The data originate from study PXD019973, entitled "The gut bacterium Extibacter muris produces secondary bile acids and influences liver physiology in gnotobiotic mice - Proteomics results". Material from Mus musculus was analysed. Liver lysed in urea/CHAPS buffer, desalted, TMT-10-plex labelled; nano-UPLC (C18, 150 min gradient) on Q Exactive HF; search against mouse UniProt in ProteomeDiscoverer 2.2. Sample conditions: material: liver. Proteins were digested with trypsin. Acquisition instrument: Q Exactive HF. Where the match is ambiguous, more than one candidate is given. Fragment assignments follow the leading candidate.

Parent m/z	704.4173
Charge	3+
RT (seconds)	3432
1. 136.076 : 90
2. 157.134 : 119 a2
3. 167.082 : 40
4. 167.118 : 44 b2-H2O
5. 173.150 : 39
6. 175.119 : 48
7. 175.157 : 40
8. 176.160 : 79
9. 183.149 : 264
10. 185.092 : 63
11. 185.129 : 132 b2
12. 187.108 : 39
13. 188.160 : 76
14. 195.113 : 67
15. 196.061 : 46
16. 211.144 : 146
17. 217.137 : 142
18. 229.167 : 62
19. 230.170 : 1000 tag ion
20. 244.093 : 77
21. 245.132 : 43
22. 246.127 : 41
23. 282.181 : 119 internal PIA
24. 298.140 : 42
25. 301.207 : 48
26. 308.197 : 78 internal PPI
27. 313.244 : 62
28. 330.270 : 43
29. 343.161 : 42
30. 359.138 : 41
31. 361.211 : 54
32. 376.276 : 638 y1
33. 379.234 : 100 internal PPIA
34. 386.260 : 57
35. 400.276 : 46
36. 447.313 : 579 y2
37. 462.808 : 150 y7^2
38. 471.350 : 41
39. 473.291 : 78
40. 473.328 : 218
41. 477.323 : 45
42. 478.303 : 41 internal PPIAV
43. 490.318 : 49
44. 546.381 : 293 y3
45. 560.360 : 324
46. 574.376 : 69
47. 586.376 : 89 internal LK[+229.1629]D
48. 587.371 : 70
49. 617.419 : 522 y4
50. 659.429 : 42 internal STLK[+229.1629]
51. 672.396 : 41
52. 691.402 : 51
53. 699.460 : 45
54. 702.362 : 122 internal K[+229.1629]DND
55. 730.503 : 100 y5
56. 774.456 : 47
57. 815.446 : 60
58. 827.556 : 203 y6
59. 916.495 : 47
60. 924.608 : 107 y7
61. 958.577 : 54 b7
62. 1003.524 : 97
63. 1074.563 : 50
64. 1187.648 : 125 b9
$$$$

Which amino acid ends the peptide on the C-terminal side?
Lysine [K].

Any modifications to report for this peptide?
Yes, modified as follows: a TMT 6/10/11-plex tag on K6 and a TMT 6/10/11-plex tag on K16.

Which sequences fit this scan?
- IASTLK[+229.1629]DNDPPIAVAK[+229.1629] (almost certain)

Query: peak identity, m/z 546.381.
For m/z 546.381, the assignment is y3: the last 3 residues (VAK), charge 1+.

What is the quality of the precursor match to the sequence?
The deviation from the calculated m/z of 704.4207 is -4.9 ppm.

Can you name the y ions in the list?
y1, y2, y3, y4, y5, y6 and y7.